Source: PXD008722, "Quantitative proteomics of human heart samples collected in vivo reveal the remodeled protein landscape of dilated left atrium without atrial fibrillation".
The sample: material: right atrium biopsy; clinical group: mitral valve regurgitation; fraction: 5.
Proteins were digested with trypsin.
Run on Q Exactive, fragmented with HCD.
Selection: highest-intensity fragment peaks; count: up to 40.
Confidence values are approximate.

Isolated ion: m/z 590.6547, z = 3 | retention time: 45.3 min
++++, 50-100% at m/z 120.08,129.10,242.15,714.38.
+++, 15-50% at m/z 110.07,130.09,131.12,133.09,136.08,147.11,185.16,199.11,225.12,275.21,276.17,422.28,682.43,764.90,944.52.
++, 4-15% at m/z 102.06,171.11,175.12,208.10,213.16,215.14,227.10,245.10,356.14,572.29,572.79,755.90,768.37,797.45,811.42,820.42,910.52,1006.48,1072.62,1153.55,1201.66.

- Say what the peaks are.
  y1 +K 147.11 | y2 +K 275.21 | y3 +F 422.28 | y5 +FL 682.43 | y6 +D 797.45 | y7 +F 944.52 | y8 +K 1072.62 | y9 +E 1201.66 | y11 2+ +PE 714.38 | y12 2+ +T 764.90 | b2 +LQ 242.15 | y1-H2O 129.10 | y1-NH3 130.09 | y12-H2O 2+ 755.90 | y13-NH3 2+ 820.42 | b2-NH3 225.12 | int. TP-CO 171.11 | int. TP 199.11 | int. PE 227.10 | int. KF 276.17 | int. PEE 356.14 | immonium E 102.06 | immonium F 120.08

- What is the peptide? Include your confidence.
  * LQTPEEKFDFLFKK 0.99

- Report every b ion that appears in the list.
  b2.